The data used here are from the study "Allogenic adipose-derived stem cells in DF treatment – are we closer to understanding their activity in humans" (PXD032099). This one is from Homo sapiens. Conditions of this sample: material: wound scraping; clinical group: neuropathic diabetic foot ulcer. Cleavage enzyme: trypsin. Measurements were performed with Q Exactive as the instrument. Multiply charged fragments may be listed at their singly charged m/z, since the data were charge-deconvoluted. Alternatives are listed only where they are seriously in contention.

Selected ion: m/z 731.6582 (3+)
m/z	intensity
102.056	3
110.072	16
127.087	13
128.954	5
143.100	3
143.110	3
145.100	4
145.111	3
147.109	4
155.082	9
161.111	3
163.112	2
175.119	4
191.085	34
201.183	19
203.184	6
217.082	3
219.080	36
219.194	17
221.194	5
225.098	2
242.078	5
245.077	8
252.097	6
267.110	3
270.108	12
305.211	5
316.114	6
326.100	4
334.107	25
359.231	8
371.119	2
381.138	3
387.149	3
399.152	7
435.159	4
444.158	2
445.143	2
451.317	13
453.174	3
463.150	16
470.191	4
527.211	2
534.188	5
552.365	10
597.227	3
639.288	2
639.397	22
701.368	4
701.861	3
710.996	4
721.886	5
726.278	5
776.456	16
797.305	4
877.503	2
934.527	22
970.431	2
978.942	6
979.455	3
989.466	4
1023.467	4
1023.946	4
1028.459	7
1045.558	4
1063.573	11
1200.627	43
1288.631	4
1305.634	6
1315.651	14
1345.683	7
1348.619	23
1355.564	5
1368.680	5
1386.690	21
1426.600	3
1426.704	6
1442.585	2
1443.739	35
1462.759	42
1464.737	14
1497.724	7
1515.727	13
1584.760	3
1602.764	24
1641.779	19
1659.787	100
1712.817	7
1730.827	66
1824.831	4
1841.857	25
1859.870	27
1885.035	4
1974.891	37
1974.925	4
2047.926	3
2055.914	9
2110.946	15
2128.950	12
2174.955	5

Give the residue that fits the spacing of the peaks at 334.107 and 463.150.
Gap: 129.043 | Match: glutamate (E) | Residue mass: 129.043

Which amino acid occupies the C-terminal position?
Lysine [K].

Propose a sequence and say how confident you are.
M(ox)ADEAGSEADHEGTHSTK(itraq8) (99%)

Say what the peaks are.
1659.787  y13
1730.827  y14
1200.627  y8
1974.891  y16
219.080  b2
191.085  a2
1859.870  y15
1841.857  y15-H2O
334.107  b3
1602.764  y12
934.527  y6
639.397  y3
1386.690  y10
1641.779  y13-H2O
776.456  y4
463.150  b4
110.072  immonium H
1315.651  y9
1515.727  y11
451.317  y1
270.108  b3-CH4SO
1063.573  y7
552.365  y2
155.082  b2-CH4SO
245.077  internal DE
1712.817  y14-H2O
1497.724  y11-H2O
399.152  b4-CH4SO
978.942  y16-H2O^2
316.114  internal ADE
1368.680  y10-H2O
534.188  b5
305.211  tag ion
1045.558  y7-H2O
1023.467  y17^2
470.191  b5-CH4SO
102.056  immonium E
1584.760  y12-H2O
453.174  internal EADH
217.082  internal SE
267.110  internal HE
387.149  internal ADEA
877.503  y5
225.098  internal HS
445.143  b4-H2O
527.211  b6-CH4SO

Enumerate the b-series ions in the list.
b2, b3, b4 and b5.

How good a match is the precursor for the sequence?
Theoretical m/z = 731.6604, thus error = -3.0 ppm.

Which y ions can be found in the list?
y1, y2, y3, y4, y5, y6, y7, y8, y9, y10, y11, y12, y13, y14, y15, y16 and y17.